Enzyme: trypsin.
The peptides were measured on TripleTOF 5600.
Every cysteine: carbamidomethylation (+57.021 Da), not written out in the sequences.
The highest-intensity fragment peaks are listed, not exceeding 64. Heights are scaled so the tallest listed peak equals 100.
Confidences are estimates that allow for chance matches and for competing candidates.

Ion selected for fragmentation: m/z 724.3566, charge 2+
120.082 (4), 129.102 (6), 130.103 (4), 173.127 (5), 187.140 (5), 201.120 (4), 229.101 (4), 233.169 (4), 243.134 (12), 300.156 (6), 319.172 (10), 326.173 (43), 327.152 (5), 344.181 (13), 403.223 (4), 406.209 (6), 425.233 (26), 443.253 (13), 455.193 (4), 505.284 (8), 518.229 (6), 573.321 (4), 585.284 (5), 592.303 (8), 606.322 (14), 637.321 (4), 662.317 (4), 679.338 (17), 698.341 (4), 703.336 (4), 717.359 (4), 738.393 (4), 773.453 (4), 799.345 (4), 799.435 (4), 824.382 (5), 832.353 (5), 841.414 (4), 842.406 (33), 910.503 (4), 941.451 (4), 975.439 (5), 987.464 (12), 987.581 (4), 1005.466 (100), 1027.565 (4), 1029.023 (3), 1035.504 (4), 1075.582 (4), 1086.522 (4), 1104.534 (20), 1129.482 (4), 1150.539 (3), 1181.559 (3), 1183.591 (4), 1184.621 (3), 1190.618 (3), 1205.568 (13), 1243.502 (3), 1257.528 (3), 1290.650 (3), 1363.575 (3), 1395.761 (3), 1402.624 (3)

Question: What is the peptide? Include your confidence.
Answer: (+42.01)-SITVYYSSVSGSR (99%)

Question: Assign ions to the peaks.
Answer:
319.17	y3
406.21	y4
592.30	y6
679.34	y7
842.41	y8
1005.47	y9
1104.53	y10
1205.57	y11
243.13	b2
344.18	b3
443.25	b4
606.32	b5
662.32	y7-NH3
824.38	y8-H2O
987.46	y9-H2O
1086.52	y10-H2O
326.17	b3-H2O
425.23	b4-H2O

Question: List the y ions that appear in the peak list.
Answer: y3, y4, y6, y7, y8, y9, y10 and y11.